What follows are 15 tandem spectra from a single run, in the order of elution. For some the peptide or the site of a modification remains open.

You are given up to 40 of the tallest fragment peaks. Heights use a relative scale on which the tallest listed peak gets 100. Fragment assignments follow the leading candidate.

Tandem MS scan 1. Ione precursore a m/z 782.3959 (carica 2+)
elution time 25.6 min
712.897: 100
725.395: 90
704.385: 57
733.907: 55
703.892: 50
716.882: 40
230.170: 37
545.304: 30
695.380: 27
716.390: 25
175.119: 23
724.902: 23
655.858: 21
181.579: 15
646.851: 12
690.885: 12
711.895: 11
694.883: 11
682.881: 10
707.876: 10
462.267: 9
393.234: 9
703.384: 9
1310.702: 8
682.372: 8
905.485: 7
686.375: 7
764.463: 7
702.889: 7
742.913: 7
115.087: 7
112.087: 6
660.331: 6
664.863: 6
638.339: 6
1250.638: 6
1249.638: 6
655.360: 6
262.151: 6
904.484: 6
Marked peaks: 175.119 = y1 | 262.151 = y2 | 462.267 = y4 | 393.234 = b1 | 545.304 = y5-98 | 660.331 = y6-98 | 904.484 = b5-17 | 112.087 = Imm-R-17 | 230.170 = tag ion
Ranked matches:
1. (tmt)-YTRRDT(ph)LSSR (fair, 80%)
2. (tmt)-YTRRDTLS(ph)SR (speculative, 10%)
Taxon: Plasmodium falciparum | Measured neutral mass: 1562.777 Da

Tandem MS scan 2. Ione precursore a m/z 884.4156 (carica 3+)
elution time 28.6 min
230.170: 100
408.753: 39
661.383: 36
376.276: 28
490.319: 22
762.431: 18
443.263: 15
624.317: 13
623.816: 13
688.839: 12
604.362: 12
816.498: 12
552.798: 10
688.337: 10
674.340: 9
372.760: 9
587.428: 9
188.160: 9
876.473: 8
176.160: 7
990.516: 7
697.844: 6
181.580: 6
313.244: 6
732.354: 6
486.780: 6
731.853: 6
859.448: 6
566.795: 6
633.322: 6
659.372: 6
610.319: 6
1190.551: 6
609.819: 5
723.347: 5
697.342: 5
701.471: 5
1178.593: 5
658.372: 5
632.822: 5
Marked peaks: 376.276 = y1 | 490.319 = y2 | 604.362 = y3 | 661.383 = y4 | 762.431 = y5 | 876.473 = y6 | 990.516 = y7 | 1178.593 = y9 | 587.428 = b1 | 701.471 = b2 | 816.498 = b3 | 408.753 = b3^2 | 859.448 = y6-17 | 443.263 = b4-98^2 | 486.780 = b5-98^2 | 566.795 = b6-98^2 | 623.816 = b7-98^2 | 688.337 = b8-98^2 | 731.853 = b9-98^2 | 230.170 = tag ion | 624.317 = b7-98^2 M+1 | 688.839 = b8-98^2 M+1 | 732.354 = b9-98^2 M+1
Ranked matches:
1. (tmt)-K(tmt)NDS(ph)SC(cam)NESTNNTGNNK(tmt) (good, 95%)
Modified residues: a TMT 6/10/11-plex tag on the N-terminus, a TMT 6/10/11-plex tag on K1, phosphorylation on S4, carbamidomethylation on C6 and a TMT 6/10/11-plex tag on K17 | Taxon: Plasmodium falciparum | Measured neutral mass: 2650.225 Da | Order not shown by the fragments: S4-E8, S9-T10

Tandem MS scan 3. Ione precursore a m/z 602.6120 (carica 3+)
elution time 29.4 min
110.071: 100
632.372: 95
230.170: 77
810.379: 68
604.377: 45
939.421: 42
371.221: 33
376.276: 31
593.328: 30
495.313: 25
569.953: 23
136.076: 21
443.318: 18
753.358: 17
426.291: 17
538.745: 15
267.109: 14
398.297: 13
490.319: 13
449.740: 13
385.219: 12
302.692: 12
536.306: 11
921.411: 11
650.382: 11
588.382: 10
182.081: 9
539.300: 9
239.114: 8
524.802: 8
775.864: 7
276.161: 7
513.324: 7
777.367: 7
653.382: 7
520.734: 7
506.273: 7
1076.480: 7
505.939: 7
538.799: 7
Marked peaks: 376.276 = y1 | 536.306 = y2 | 593.328 = y3 | 753.358 = y4 | 810.379 = y5 | 939.421 = y6 | 1076.480 = y7 | 538.745 = y7^2 | 426.291 = b2 | 921.411 = y6-18 | 495.313 = b3-98 | 632.372 = b4-98 | 385.219 = b5-98^2 | 449.740 = b6-98^2 | 398.297 = a2 | 569.953 = prec-98^3 | 239.114 = int HE-28 | 267.109 = int HE | 110.071 = Imm-H | 230.170 = tag ion
Ranked matches:
1. (tmt)-PVS(ph)HHEGC(cam)GC(cam)K(tmt) (firm, 99%)
Modified residues: a TMT 6/10/11-plex tag on the N-terminus, phosphorylation on S3, carbamidomethylation on C8, carbamidomethylation on C10 and a TMT 6/10/11-plex tag on K11 | Measured neutral mass: 1804.814 Da | Order not shown by the fragments: P1-V2, S3-H4

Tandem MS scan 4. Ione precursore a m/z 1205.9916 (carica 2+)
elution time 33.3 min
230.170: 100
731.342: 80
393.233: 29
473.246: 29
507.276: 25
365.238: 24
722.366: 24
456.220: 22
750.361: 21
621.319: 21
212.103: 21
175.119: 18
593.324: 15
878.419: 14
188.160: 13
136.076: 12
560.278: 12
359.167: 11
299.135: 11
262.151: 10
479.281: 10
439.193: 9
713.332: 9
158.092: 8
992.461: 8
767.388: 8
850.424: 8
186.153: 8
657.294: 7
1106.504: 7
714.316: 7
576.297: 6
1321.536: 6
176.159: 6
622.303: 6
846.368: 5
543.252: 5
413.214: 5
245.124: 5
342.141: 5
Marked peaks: 175.119 = y1 | 262.151 = y2 | 473.246 = y4 | 560.278 = y5 | 731.342 = y7 | 846.368 = y8 | 393.233 = b1 | 507.276 = b2 | 621.319 = b3 | 750.361 = b4 | 878.419 = b5 | 992.461 = b6 | 1106.504 = b8 | 158.092 = y1-17 | 245.124 = y2-17 | 359.167 = y3-17 | 456.220 = y4-17 | 543.252 = y5-17 | 657.294 = y6-17 | 713.332 = y7-18 | 714.316 = y7-17 | 1321.536 = y13-98 | 365.238 = a1 | 479.281 = a2 | 593.324 = a3 | 722.366 = a4 | 850.424 = a5 | 212.103 = int PN | 299.135 = int NSP | 136.076 = Imm-Y | 230.170 = tag ion
Ranked matches:
1. (tmt)-YNNEQNGGYES(ph)DGNSPNSR (good, 95%)
Modified residues: a TMT 6/10/11-plex tag on the N-terminus and phosphorylation on S11 | Taxon: Plasmodium falciparum | Measured neutral mass: 2409.969 Da | Order not shown by the fragments: Y9-S11, G13-N14, P16-N17

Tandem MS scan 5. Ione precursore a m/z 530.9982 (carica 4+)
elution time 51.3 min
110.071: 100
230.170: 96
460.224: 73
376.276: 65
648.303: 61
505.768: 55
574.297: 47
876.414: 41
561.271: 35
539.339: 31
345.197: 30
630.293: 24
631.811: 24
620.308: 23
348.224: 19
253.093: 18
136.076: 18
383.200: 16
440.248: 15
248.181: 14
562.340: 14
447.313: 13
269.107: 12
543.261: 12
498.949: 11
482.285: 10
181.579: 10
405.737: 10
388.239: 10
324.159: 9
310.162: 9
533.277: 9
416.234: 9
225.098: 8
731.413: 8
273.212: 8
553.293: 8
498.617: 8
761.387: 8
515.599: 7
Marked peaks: 376.276 = y1 | 539.339 = y2 | 348.224 = y3^2 | 405.737 = y4^2 | 345.197 = b1 | 460.224 = b2 | 561.271 = b3 | 648.303 = b4 | 761.387 = b5 | 876.414 = b6 | 440.248 = y5-98^2 | 505.768 = y6-98^2 | 574.297 = y7-98^2 | 631.811 = y8-98^2 | 543.261 = b3-18 | 630.293 = b4-18 | 533.277 = a3 | 620.308 = a4 | 225.098 = int DH-28 | 253.093 = int DH | 269.107 = int HM | 110.071 = Imm-H | 136.076 = Imm-Y | 230.170 = tag ion
Ranked matches:
1. (tmt)-DDTSLDHMS(ph)DRYK(tmt) (firm, 99%)
Modified residues: a TMT 6/10/11-plex tag on the N-terminus, phosphorylation on S9 and a TMT 6/10/11-plex tag on K13 | Taxon: Plasmodium falciparum | Measured neutral mass: 2119.964 Da | Order not shown by the fragments: H7-S9

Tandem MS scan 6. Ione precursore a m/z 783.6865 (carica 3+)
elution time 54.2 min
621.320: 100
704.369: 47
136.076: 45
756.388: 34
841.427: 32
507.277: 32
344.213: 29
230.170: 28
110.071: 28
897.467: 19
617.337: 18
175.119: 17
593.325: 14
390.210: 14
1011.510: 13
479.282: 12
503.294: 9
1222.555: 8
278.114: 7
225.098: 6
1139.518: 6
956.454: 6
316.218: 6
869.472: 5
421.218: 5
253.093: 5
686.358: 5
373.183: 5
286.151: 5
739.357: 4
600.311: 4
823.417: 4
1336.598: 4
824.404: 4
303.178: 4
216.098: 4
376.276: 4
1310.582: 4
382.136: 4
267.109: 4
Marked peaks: 175.119 = y1 | 303.178 = y2 | 390.210 = y3 | 503.294 = y4 | 617.337 = y5 | 704.369 = y6 | 841.427 = y7 | 421.218 = y7^2 | 956.454 = y8 | 344.213 = b1 | 507.277 = b2 | 621.320 = b3 | 897.467 = b5 | 1011.510 = b6 | 286.151 = y2-17 | 373.183 = y3-17 | 600.311 = y5-17 | 686.358 = y6-18 | 823.417 = y7-18 | 824.404 = y7-17 | 1139.518 = y10-98 | 316.218 = a1 | 479.282 = a2 | 593.325 = a3 | 869.472 = a5 | 216.098 = int NT | 225.098 = int HS | 253.093 = int DH | 278.114 = int YN | 110.071 = Imm-H | 136.076 = Imm-Y | 230.170 = tag ion
Ranked matches:
1. (tmt)-NYNYLNTS(ph)NDHSNLSQR (good, 90%)
2. (tmt)-NYNYLNT(ph)SNDHSNLSQR (speculative, 5%)
Modified residues: a TMT 6/10/11-plex tag on the N-terminus and phosphorylation on S8 | Taxon: Plasmodium falciparum | Measured neutral mass: 2348.038 Da | Order not shown by the fragments: Y4-L5, T7-N9

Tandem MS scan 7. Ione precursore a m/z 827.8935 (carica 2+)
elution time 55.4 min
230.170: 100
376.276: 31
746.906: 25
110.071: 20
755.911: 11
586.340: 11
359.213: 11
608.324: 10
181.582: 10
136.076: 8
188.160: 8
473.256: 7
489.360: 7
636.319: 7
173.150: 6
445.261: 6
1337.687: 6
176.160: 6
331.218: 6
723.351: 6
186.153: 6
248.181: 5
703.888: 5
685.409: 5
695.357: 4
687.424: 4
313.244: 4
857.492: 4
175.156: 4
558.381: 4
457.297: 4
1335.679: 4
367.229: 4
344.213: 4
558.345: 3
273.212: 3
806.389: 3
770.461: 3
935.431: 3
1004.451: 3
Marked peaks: 376.276 = y1 | 489.360 = y2 | 359.213 = b1 | 473.256 = b2 | 636.319 = b3 | 723.351 = b4 | 558.381 = y3-98 | 687.424 = y4-98 | 344.213 = y4-98^2 | 806.389 = b5-64 | 935.431 = b6-64 | 331.218 = a1 | 445.261 = a2 | 608.324 = a3 | 695.357 = a4 | 136.076 = Imm-Y | 230.170 = tag ion
Ranked matches:
1. (tmt)-ENYSM(ox)ES(ph)LK(tmt) (firm, 99%)
Modified residues: a TMT 6/10/11-plex tag on the N-terminus, oxidation on M5, phosphorylation on S7 and a TMT 6/10/11-plex tag on K9 | Taxon: Plasmodium falciparum | Measured neutral mass: 1653.772 Da | Order not shown by the fragments: M5-S7

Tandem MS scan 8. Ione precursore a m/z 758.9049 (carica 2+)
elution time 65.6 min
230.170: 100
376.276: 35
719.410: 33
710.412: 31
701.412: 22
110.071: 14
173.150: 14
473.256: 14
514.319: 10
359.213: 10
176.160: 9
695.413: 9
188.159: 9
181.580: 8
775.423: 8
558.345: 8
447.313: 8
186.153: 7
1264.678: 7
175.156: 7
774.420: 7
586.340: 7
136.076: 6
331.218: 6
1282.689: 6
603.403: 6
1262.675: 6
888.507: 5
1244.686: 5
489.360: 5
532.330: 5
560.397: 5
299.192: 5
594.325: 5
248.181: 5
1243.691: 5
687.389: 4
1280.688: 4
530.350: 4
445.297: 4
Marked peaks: 376.276 = y1 | 359.213 = b1 | 473.256 = b2 | 586.340 = b3 | 687.389 = b4 | 774.420 = b5 | 445.297 = y2-98 | 532.330 = y3-98 | 331.218 = a1 | 558.345 = a3 | 230.170 = tag ion
Ranked matches:
1. (tmt)-ENITSISS(ph)K(tmt) (good, 90%)
2. (tmt)-ENITSIS(ph)SK(tmt) (speculative, 5%)
Modified residues: a TMT 6/10/11-plex tag on the N-terminus, phosphorylation on S8 and a TMT 6/10/11-plex tag on K9 | Taxon: Plasmodium falciparum | Measured neutral mass: 1515.795 Da | Order not shown by the fragments: I6-S8

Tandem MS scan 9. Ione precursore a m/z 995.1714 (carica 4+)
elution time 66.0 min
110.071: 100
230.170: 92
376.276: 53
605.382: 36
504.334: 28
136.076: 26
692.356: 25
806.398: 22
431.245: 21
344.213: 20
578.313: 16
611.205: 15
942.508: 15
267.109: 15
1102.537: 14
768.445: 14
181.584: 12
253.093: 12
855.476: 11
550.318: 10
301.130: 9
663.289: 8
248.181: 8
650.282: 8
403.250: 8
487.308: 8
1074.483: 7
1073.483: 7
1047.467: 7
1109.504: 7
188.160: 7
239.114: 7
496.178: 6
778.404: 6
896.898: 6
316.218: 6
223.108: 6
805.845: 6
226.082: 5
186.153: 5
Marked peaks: 376.276 = y1 | 504.334 = y2 | 605.382 = y3 | 768.445 = y4 | 855.476 = y5 | 942.508 = y6 | 1102.537 = y7 | 344.213 = b1 | 431.245 = b2 | 578.313 = b3 | 692.356 = b4 | 806.398 = b5 | 1109.504 = b8 | 487.308 = y2-17 | 316.218 = a1 | 403.250 = a2 | 550.318 = a3 | 778.404 = a5 | 239.114 = int HE-28 | 253.093 = int DH | 267.109 = int HE | 301.130 = int YH | 496.178 = int HEND | 110.071 = Imm-H | 136.076 = Imm-Y | 230.170 = tag ion
Ranked matches:
1. (tmt)-NSFNNTSDHDM(ox)NSLS(ph)YHENDDIC(cam)SSYTQK(tmt) (tentative, 40%)
2. (tmt)-NSFNNTSDHDM(ox)NS(ph)LSYHENDDIC(cam)SSYTQK(tmt) (tentative, 40%)
3. (tmt)-NSFNNTSDHDM(ox)NSLSY(ph)HENDDIC(cam)SSYTQK(tmt) (speculative, 5%)
Taxon: Plasmodium falciparum | Measured neutral mass: 3976.656 Da

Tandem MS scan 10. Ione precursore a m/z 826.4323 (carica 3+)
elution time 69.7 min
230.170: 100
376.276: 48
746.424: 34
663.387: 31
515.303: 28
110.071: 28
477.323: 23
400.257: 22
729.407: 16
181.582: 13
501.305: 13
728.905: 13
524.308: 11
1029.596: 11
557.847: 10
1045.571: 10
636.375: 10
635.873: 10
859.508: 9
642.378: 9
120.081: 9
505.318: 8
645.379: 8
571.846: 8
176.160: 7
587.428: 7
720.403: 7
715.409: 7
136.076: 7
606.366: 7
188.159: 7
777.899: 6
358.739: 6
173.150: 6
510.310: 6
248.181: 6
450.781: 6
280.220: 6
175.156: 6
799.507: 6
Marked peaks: 376.276 = y1 | 477.323 = y2 | 606.366 = y3 | 663.387 = y4 | 587.428 = b1 | 358.739 = b2^2 | 777.899 = b9^2 | 645.379 = y4-18 | 746.424 = y5-64 | 859.508 = y6-64 | 1045.571 = y8-64 | 799.507 = b3-98 | 400.257 = b3-98^2 | 450.781 = b4-98^2 | 1029.596 = b5-98 | 515.303 = b5-98^2 | 571.846 = b6-98^2 | 635.873 = b7-98^2 | 728.905 = b9-98^2 | 230.170 = tag ion | 636.375 = b7-98^2 M+1 | 729.407 = b9-98^2 M+1
Ranked matches:
1. (tmt)-K(tmt)ET(ph)TEIQGEIM(ox)GETK(tmt) (good, 95%)
Modified residues: a TMT 6/10/11-plex tag on the N-terminus, a TMT 6/10/11-plex tag on K1, phosphorylation on T3, oxidation on M11 and a TMT 6/10/11-plex tag on K15 | Taxon: Plasmodium falciparum | Measured neutral mass: 2476.275 Da | Order not shown by the fragments: T3-E9, I10-M11

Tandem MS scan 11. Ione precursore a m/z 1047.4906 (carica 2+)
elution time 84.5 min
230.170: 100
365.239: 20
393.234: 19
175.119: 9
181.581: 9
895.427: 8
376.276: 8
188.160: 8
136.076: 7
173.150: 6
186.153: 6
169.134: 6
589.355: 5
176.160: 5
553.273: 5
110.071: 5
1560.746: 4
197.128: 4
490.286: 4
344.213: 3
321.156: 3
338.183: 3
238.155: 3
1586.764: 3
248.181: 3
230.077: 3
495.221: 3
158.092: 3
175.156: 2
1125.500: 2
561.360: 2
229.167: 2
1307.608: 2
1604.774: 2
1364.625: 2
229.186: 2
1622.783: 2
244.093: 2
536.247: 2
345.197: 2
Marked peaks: 175.119 = y1 | 338.183 = y2 | 553.273 = y4 | 895.427 = y7 | 393.234 = b1 | 490.286 = b2 | 589.355 = b3 | 158.092 = y1-17 | 321.156 = y2-17 | 536.247 = y4-17 | 365.239 = a1 | 561.360 = a3 | 136.076 = Imm-Y | 230.170 = tag ion
Ranked matches:
1. (tmt)-YPVT(ph)SINDVNENTYR (tentative, 50%)
2. (tmt)-YPVTS(ph)INDVNENTYR (tentative, 45%)
Taxon: Plasmodium falciparum | Measured neutral mass: 2092.967 Da

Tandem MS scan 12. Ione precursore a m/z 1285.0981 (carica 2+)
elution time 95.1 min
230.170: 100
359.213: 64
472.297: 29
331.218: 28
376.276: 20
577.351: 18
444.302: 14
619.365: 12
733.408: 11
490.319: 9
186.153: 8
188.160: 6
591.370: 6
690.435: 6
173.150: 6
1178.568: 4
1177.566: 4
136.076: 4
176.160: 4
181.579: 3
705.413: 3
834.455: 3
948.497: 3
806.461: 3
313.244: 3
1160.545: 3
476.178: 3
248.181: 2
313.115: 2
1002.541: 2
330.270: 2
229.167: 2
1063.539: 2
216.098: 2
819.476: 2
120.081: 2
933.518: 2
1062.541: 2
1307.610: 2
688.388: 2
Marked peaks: 376.276 = y1 | 490.319 = y2 | 577.351 = y3 | 690.435 = y4 | 819.476 = y5 | 933.518 = y6 | 359.213 = b1 | 472.297 = b2 | 619.365 = b3 | 733.408 = b4 | 834.455 = b5 | 948.497 = b6 | 1062.541 = b7 | 1177.566 = b8 | 1002.541 = y7-98 | 1160.545 = b8-17 | 331.218 = a1 | 444.302 = a2 | 591.370 = a3 | 705.413 = a4 | 806.461 = a5 | 216.098 = int NT | 120.081 = Imm-F | 136.076 = Imm-Y | 230.170 = tag ion | 1063.539 = b7 M+1 | 1178.568 = b8 M+1
Ranked matches:
1. (tmt)-EIFNTNNDEYS(ph)NEISNK(tmt) (good, 90%)
2. (tmt)-EIFNTNNDEY(ph)SNEISNK(tmt) (speculative, 10%)
Modified residues: a TMT 6/10/11-plex tag on the N-terminus, phosphorylation on S11 and a TMT 6/10/11-plex tag on K17 | Taxon: Plasmodium falciparum | Measured neutral mass: 2568.182 Da | Order not shown by the fragments: E9-S11

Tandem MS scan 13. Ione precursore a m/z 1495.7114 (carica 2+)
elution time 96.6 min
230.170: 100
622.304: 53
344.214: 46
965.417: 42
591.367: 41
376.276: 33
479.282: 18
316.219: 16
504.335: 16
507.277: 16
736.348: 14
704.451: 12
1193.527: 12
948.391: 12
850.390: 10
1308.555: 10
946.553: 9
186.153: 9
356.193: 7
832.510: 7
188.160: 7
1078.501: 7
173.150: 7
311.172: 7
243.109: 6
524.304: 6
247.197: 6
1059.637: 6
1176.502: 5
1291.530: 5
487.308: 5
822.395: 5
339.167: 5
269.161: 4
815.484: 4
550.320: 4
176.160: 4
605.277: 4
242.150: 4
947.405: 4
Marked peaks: 376.276 = y1 | 504.335 = y2 | 591.367 = y3 | 704.451 = y4 | 832.510 = y5 | 946.553 = y6 | 1059.637 = y7 | 344.214 = b1 | 507.277 = b2 | 622.304 = b3 | 736.348 = b4 | 850.390 = b5 | 965.417 = b6 | 1078.501 = b7 | 1193.527 = b8 | 1308.555 = b9 | 487.308 = y2-17 | 815.484 = y5-17 | 605.277 = b3-17 | 947.405 = b6-18 | 948.391 = b6-17 | 1176.502 = b8-17 | 1291.530 = b9-17 | 316.219 = a1 | 479.282 = a2 | 822.395 = a5 | 242.150 = int IQ | 243.109 = int NQ | 356.193 = int QLN | 230.170 = tag ion
Ranked matches:
1. (tmt)-NYDNNDLDDTNS(ph)IQLNQISQK(tmt) (tentative, 50%)
2. (tmt)-NYDNNDLDDT(ph)NSIQLNQISQK(tmt) (tentative, 50%)
Taxon: Plasmodium falciparum | Measured neutral mass: 2989.408 Da

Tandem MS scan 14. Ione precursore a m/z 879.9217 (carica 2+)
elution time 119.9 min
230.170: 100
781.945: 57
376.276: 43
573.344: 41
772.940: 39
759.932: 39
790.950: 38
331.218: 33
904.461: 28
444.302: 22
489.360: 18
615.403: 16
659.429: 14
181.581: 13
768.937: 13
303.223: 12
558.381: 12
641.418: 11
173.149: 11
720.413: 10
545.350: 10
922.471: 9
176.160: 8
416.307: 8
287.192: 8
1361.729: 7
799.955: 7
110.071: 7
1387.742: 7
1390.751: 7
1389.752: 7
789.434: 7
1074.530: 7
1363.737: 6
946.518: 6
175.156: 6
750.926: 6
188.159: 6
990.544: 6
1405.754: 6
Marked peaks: 376.276 = y1 | 489.360 = y2 | 331.218 = b1 | 444.302 = b2 | 573.344 = b3 | 720.413 = b4 | 558.381 = y3-98 | 659.429 = y4-98 | 789.434 = b5-98 | 904.461 = b6-98 | 303.223 = a1 | 416.307 = a2 | 545.350 = a3 | 230.170 = tag ion
Ranked matches:
1. (tmt)-TLEFS(ph)DTS(ph)LK(tmt) (good, 85%)
2. (tmt)-TLEFS(ph)DT(ph)SLK(tmt) (speculative, 10%)
Modified residues: a TMT 6/10/11-plex tag on the N-terminus, phosphorylation on S5, phosphorylation on S8 and a TMT 6/10/11-plex tag on K10 | Taxon: Plasmodium falciparum | Measured neutral mass: 1757.829 Da | Order not shown by the fragments: S5-S8

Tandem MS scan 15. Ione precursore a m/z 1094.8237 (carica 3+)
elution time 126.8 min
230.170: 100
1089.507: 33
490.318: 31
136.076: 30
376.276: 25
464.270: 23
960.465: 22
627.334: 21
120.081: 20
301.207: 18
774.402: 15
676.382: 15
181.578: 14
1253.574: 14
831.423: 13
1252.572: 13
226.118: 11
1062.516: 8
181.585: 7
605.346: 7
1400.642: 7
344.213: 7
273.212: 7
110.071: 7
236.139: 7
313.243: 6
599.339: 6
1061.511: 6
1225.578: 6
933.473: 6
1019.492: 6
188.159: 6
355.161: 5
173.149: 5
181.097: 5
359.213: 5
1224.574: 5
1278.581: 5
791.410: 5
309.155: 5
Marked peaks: 376.276 = y1 | 490.318 = y2 | 605.346 = y3 | 676.382 = y4 | 791.410 = y5 | 1019.492 = y7 | 301.207 = b1 | 464.270 = b2 | 627.334 = b3 | 774.402 = b4 | 831.423 = b5 | 960.465 = b6 | 1089.507 = b7 | 1252.572 = b8 | 273.212 = a1 | 599.339 = a3 | 1061.511 = a7 | 1224.574 = a8 | 226.118 = int PQ | 355.161 = int PQE | 120.081 = Imm-F | 136.076 = Imm-Y | 230.170 = tag ion | 1062.516 = a7 M+1 | 1225.578 = a8 M+1 | 1253.574 = b8 M+1
Ranked matches:
1. (tmt)-AYYFGEEYFVTT(ph)PQEENNDADNK(tmt) (fair, 75%)
2. (tmt)-AYYFGEEYFVT(ph)TPQEENNDADNK(tmt) (speculative, 20%)
Taxon: Plasmodium falciparum | Measured neutral mass: 3281.449 Da

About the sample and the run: Source species: Plasmodium falciparum 3D7. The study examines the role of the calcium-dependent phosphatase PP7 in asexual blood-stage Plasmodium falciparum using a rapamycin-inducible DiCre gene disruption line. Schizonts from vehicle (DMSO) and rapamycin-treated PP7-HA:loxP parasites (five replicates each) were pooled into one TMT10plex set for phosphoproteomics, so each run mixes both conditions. Proteins were proteolysed with trypsin. Peptides were fragmented with HCD and the spectra were recorded on Orbitrap Eclipse.